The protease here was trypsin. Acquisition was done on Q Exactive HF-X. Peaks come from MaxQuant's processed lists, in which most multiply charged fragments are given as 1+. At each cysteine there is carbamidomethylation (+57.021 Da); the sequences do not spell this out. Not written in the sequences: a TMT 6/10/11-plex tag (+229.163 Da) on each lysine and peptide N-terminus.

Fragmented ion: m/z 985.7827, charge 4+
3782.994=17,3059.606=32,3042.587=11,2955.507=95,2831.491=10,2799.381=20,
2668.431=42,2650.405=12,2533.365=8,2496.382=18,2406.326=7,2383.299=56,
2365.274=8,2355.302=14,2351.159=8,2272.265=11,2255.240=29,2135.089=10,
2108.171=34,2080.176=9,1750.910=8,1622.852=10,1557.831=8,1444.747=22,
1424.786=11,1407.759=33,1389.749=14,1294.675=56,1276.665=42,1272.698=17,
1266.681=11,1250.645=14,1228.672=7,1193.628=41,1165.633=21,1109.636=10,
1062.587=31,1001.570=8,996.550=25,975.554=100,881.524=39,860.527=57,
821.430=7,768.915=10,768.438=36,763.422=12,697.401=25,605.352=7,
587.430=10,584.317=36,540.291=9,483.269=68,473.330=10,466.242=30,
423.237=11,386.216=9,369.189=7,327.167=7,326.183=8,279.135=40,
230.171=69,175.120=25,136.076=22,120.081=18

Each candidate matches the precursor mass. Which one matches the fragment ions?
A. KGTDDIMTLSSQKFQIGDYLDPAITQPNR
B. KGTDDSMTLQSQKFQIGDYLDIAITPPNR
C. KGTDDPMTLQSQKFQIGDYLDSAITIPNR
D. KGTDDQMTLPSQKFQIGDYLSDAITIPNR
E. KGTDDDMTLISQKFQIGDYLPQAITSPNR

B.

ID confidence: very high, 99%
Fragment ions:
ion	m/z
b5	975.554
cleaved tag	230.171
y4	483.269
b4	860.527
b15	2383.299
b8	1294.675
b18	2668.431
b8-H2O	1276.665
b7	1193.628
y8	881.524
y7	768.438
y5	584.317
b13	2108.171
b9	1407.759
b21	3059.606
b6	1062.587
y4-NH3	466.242
b14	2255.240
y1	175.120
y6	697.401
y9	996.550
imm Y	136.076
y13	1444.747
a7	1165.633
imm F	120.081
b16	2496.382
y11	1272.698
b9-H2O	1389.749
a15	2355.302
b18-H2O	2650.405
a8	1266.681
b21-NH3	3042.587
b19	2831.491
b1	587.430
b11	1622.852
y10	1109.636
y3	386.216
a13	2080.176
b15-H2O	2365.274
y20	2533.365
b12	1750.910
y14	1557.831
y3-NH3	369.189